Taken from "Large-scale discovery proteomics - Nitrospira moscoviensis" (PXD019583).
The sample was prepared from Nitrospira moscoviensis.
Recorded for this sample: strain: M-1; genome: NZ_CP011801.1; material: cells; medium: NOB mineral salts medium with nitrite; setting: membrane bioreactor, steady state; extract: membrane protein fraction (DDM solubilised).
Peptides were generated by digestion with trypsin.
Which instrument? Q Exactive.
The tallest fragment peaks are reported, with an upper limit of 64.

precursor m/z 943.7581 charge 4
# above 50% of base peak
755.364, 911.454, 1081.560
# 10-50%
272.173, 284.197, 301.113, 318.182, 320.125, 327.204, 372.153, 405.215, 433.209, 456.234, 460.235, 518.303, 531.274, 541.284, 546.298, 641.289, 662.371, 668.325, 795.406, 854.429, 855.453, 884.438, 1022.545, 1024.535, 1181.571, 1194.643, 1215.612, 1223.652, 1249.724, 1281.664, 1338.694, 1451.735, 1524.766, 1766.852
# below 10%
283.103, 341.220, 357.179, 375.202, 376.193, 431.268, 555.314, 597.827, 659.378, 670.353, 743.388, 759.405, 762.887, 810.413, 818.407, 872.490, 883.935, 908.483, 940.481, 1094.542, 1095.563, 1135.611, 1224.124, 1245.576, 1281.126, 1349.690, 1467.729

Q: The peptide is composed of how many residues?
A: Residue count: 35.

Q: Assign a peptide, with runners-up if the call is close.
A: LLLGFDIVNLLDQKYFINQGEGSIGLGVSHAGMPR, confident

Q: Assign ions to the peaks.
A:
* 1081.560 = y11
* 911.454 = y9
* 755.364 = y7
* 433.209 = int. LGFD
* 320.125 = int. GFD
* 272.173 = y2
* 531.274 = y5
* 1338.694 = y14
* 460.235 = y4
* 1524.766 = y16
* 1024.535 = y10
* 1281.664 = y13
* 1194.643 = y12
* 541.284 = y11++
* 854.429 = y8
* 668.325 = y6
* 372.153 = int. QGEG
* 318.182 = int. LGF
* 327.204 = int. IVN
* 456.234 = y9++
* 1766.852 = y18
* 884.438 = y18++ isotope
* 284.197 = int. LLG
* 883.935 = y18++
* 1467.729 = y15
* 1281.126 = y24++
* 762.887 = y16++
* 431.268 = int. LLGF
* 1095.563 = y21++
* 341.220 = int. NLL
* 357.179 = int. LDQ
* 940.481 = y19++
* 659.378 = b6
* 375.202 = int. FIN
* 818.407 = y17-NH3++
* 597.827 = y12++